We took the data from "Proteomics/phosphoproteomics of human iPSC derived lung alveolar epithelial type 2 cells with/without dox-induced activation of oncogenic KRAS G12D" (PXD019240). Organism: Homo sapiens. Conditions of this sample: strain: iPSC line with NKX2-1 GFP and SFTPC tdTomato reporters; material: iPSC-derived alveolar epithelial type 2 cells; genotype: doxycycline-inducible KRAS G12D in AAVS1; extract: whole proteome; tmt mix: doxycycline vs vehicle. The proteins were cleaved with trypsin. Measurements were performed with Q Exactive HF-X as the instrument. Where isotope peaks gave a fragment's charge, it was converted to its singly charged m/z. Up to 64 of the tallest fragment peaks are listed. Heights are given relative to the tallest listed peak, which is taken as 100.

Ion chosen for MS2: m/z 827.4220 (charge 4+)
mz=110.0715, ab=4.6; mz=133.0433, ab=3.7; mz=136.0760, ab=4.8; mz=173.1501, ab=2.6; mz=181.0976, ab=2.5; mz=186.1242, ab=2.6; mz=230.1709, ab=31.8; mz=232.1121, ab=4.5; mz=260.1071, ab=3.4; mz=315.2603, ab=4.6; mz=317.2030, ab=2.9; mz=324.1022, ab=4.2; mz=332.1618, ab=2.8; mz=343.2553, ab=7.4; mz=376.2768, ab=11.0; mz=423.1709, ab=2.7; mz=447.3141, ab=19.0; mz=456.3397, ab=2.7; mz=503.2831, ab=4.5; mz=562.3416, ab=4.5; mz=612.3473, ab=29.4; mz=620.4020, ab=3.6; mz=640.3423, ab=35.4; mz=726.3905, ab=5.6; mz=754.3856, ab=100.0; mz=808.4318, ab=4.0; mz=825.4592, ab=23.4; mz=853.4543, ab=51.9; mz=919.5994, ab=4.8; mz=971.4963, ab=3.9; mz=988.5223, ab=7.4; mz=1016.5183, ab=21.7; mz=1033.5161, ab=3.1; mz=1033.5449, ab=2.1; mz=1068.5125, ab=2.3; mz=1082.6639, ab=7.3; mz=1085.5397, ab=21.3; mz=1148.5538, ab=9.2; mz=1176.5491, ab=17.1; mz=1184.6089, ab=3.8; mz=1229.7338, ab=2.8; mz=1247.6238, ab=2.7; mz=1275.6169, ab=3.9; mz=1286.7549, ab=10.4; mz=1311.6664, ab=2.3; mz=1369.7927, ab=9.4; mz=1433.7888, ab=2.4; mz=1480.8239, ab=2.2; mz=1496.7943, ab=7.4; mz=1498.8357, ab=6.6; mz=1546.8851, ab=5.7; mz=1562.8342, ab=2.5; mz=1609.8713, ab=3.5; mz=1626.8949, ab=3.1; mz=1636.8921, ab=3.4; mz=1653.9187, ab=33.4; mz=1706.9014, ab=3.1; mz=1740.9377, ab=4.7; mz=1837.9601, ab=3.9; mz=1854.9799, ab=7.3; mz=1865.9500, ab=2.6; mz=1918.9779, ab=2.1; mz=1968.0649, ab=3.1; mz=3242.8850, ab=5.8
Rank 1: (tmt)-SWHNVYC(cam)VINNQEM(ox)GFYK(tmt)DAK(tmt)
Match probability: 0.99
Modifications: a TMT 6/10/11-plex tag on the N-terminus, carbamidomethylation on C7, oxidation on M14, a TMT 6/10/11-plex tag on K18 and a TMT 6/10/11-plex tag on K21; Chemical formula: C140[13C]12H227N34[15N]3O41S2; Theoretical neutral mass: 3305.6570 Da; Error: +0.6 ppm; Intensity explained: 77%; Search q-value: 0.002; Measured neutral mass: 3305.659 Da; Order taken from the database: N10-Q12
What each peak is:
b4 754.3856
b5 853.4543
b3 640.3423
whole tag 230.1709
a3 612.3473
a5 825.4592
b6 1016.5183
y2 447.3141
b7 1176.5491
y1 376.2768
y7 1286.7549
y8-CH4SO 1369.7927
a7 1148.5538
a6 988.5223
y12-CH4SO 1854.9799
y5 1082.6639
y9-CH4SO 1498.8357
a4 726.3905
y4 919.5994
Imm-Y 136.0760
y11-CH4SO 1740.9377
Imm-H 110.0715
b2 503.2831
y3 562.3416
internal-C(cam)V-CO 232.1121
internal-YC(cam) 324.1022
b8 1275.6169
Imm-C(cam) 133.0433
internal-C(cam)V 260.1071
y13-CH4SO 1968.0649
y10-CH4SO 1626.8949
b1 317.2030
y6 1229.7338
internal-VYC(cam) 423.1709
a8 1247.6238
y9 1562.8342
y8 1433.7888
y12 1918.9779